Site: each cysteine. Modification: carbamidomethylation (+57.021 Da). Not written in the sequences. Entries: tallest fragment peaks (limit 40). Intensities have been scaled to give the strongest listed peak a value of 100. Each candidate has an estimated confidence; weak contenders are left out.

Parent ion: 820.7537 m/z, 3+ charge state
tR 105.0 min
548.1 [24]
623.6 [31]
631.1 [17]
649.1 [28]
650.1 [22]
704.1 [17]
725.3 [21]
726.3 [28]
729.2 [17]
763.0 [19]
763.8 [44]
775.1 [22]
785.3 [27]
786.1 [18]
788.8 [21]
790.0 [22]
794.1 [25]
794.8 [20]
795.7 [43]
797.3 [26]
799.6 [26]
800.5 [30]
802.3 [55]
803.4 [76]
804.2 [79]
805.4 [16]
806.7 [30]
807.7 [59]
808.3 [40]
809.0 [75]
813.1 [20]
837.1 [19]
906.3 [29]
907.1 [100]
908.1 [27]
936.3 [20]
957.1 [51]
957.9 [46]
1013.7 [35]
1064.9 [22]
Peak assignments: 957.1 = y18^2+ | 1013.7 = y19^2+ | 623.6 = y11^2+ | 649.1 = b6 | 794.1 = y14^2+ | 548.1 = b5 | 1064.9 = b21^2+ | 936.3 = y8 | 763.0 = b15^2+
Possible identities:
* GDDFLTPAGLVEPLVVDFGNAWK 90%
Theoretical neutral mass: 2459.2373 Da
Share of listed intensity explained: 19%
Order not shown by the fragments: G1-F4, P7-G9, L10-E12, P13-V15, V16-A21, W22-K23

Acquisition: Proteins were cut into peptides with trypsin. Ions fragmented via CID. MS2 resolution: low (0.5 m/z tolerance).